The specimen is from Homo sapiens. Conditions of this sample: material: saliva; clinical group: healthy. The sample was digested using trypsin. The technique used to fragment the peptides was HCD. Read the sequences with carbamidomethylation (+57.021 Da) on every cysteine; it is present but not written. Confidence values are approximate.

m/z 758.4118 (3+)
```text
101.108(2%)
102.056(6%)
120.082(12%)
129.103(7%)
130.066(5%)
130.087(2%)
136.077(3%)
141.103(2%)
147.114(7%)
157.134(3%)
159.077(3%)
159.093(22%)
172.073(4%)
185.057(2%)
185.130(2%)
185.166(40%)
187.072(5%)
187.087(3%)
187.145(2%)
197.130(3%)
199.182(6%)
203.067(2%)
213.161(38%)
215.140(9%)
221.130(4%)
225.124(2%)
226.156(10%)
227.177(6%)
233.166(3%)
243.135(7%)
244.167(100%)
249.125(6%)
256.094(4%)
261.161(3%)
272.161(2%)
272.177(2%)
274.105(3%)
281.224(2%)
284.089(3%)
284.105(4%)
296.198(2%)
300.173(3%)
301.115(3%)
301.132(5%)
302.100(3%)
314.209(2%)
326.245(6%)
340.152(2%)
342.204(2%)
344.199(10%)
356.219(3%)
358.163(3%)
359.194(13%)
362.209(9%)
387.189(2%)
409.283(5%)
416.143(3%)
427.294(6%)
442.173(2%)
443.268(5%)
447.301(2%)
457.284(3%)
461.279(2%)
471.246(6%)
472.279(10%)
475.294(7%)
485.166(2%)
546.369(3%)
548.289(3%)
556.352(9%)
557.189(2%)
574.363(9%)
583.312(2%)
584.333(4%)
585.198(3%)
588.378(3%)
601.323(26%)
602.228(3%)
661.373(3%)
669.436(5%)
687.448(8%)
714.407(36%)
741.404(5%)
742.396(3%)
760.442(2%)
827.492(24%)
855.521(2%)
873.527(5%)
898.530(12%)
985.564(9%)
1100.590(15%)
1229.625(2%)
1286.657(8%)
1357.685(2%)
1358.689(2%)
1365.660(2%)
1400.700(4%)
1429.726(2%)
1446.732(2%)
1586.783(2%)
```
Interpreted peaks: y2 = 244.17 | a2 = 185.17 | b2 = 213.16 | y6 = 714.41 | y5 = 601.32 | y7 = 827.49 | W immonium = 159.09 | y10 = 1100.59 | y3 = 359.19 | F immonium = 120.08 | y8 = 898.53 | int(LTF-H2O) = 344.20 | y4 = 472.28 | y2-H2O = 226.16 | y9 = 985.56 | int(LTF) = 362.21 | int(LT) = 215.14 | b5-H2O = 556.35 | b5 = 574.36 | y12 = 1286.66 | b6 = 687.45 | int(LE) = 243.14 | y1-H2O = 129.10 | y1 = 147.11 | int(LTFL) = 475.29 | int(LL-CO) = 199.18 | E immonium = 102.06 | int(LELD) = 471.25 | b3 = 326.25 | b4 = 427.29 | int(LL) = 227.18 | int(TF) = 249.13 | int(WN) = 301.13 | int(GE) = 187.07 | b4-H2O = 409.28 | b7 = 873.53 | b6-H2O = 669.44 | y13 = 1400.70 | int(NG) = 172.07 | int(DSA-H2O) = 256.09 | int(TF-CO) = 221.13 | int(FL-CO) = 233.17 | int(FL) = 261.16 | int(NGE) = 301.12 | int(LT-H2O) = 197.13 | int(SA) = 159.08 | int(ELD) = 358.16 | int(NGED) = 416.14 | int(GED-H2O) = 284.09 | int(GED) = 302.10 | a5 = 546.37 | int(LW) = 300.17 | int(LLE) = 356.22 | int(DSA) = 274.11 | int(TFLW) = 548.29 | int(AL-CO) = 157.13 | y11 = 1229.63 | int(VLTF) = 461.28 | int(DS) = 203.07 | int(VLT-H2O) = 296.20 | int(AL) = 185.13 | b12-H2O iso1 = 1358.69 | y5-H2O = 583.31 | int(ELD-H2O) = 340.15 | int(LW-CO) = 272.18 | int(DSAL) = 387.19 | y1-NH3 = 130.09 | b12-H2O = 1357.69 | K immonium = 101.11 | y14 = 1586.78 | int(DS-H2O) = 185.06 | b7-H2O = 855.52 | int(VLT) = 314.21 | int(SAL) = 272.16 | int(LE-H2O) = 225.12 | int(LT-CO) = 187.15 | b13 = 1446.73
Possible sequences:
1. LVLTFLWNGEDSALLELDPK, 0.99
Mods: none
Monoisotopic mass: 2272.1991 Da